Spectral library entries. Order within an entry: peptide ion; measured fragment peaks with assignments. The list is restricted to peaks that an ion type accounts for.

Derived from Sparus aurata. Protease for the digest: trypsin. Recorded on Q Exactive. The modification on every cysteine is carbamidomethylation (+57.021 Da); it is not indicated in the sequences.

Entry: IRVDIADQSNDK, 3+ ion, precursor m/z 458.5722
- 783.432 | 76 "b7"
- 706.298 | 212 "y6"
- 668.409 | 124 "b6"
- 597.370 | 427 "b5"
- 591.271 | 68 "y5"
- 574.245 | 141 "y5-NH3"
- 484.287 | 1000 "b4"
- 463.214 | 159 "y4"
- 376.181 | 65 "y3"
- 359.156 | 57 "y3-NH3"
- 262.139 | 91 "y2"
- 253.165 | 86 "b2-NH3"
- 242.647 | 54 "b4^2"
- 147.113 | 158 "y1"
- 130.086 | 58 "y1-NH3"
- 129.102 | 193 "y1-H2O"
Confidence: 99%

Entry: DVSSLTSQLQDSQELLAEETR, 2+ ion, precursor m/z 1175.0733
- 1847.889 | 513 "y16"
- 1746.844 | 603 "y15"
- 1531.757 | 892 "y13"
- 1418.670 | 769 "y12"
- 1290.617 | 692 "y11"
- 960.502 | 285 "y8"
- 831.453 | 564 "y7"
- 718.371 | 870 "y6"
- 605.286 | 1000 "y5"
- 534.251 | 699 "y4"
- 405.208 | 731 "y3"
- 371.156 | 272 "b4-H2O"
- 276.166 | 496 "y2"
- 215.102 | 363 "b2"
- 187.107 | 348 "a2"
Confidence: 99%